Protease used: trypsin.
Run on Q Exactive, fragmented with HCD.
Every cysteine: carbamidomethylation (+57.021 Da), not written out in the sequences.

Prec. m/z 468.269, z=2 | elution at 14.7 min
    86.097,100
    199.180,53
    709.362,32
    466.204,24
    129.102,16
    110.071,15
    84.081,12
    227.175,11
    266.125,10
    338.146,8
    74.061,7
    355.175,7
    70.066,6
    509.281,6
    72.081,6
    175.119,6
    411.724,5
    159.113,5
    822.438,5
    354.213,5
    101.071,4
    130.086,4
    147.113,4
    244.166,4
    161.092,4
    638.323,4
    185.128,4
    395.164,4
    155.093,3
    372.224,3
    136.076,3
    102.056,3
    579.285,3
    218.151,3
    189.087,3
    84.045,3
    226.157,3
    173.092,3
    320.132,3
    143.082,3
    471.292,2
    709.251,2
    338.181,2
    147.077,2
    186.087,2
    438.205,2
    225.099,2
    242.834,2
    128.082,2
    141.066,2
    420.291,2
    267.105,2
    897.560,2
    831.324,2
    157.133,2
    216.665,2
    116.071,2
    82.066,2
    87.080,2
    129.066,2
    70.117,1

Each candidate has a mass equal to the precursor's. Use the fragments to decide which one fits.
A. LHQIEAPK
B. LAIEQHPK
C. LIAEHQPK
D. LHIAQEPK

LIAEHQPK (C).

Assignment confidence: almost certain, 99%
Labelled peaks: 147.113 (y1); 244.166 (y2); 372.224 (y3); 509.281 (y4); 638.323 (y5); 709.362 (y6); 822.438 (y7); 411.724 (y7++); 227.175 (b2); 129.102 (y1-H2O); 130.086 (y1-NH3); 226.157 (y2-H2O); 354.213 (y3-H2O); 338.181 (b6-NH3++); 199.180 (a2); 157.133 (IA-CO internal); 185.128 (IA internal); 266.125 (HQ internal); 338.146 (AEH internal); 395.164 (EHQ internal); 466.204 (AEHQ internal); 70.066 (imm. P); 84.045 (imm. E-H2O); 84.081 (imm. K-NH3); 86.097 (imm. L/I); 101.071 (imm. Q); 102.056 (imm. E); 110.071 (imm. H)